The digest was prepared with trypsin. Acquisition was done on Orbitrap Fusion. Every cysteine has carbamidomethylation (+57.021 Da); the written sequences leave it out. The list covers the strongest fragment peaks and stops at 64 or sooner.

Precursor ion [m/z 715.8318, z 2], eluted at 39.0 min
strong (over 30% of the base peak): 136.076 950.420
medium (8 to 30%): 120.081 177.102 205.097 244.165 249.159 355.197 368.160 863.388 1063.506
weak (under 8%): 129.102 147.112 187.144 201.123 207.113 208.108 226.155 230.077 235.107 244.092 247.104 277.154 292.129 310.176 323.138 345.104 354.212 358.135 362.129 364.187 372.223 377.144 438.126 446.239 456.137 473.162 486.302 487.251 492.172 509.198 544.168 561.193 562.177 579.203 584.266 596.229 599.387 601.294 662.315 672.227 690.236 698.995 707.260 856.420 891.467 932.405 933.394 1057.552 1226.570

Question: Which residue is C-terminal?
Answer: Lysine, written K.

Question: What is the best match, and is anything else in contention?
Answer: GFYISFDNDQPK
Confidence: very high, 99%

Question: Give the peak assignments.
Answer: 136.076 -> imm(Y); 950.420 -> y8; 177.102 -> a2; 244.165 -> y2; 120.081 -> imm(F); 249.159 -> int YI-CO; 355.197 -> y3-NH3; 368.160 -> b3; 205.097 -> b2; 863.388 -> y7; 1063.506 -> y9; 601.294 -> y5; 354.212 -> y3-H2O; 129.102 -> y1-H2O; 207.113 -> int SF-CO; 345.104 -> int DND; 487.251 -> y4; 230.077 -> int DN; 226.155 -> y2-H2O; 372.223 -> y3; 933.394 -> y8-NH3; 147.112 -> y1; 584.266 -> y5-NH3; 492.172 -> int FDND; 235.107 -> int SF; 277.154 -> int YI; 201.123 -> int IS; 358.135 -> int NDQ; 932.405 -> y8-H2O; 244.092 -> int DQ; 364.187 -> int YIS; 473.162 -> int DNDQ; 1226.570 -> y10; 377.144 -> int FDN

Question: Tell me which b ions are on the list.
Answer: b2 and b3.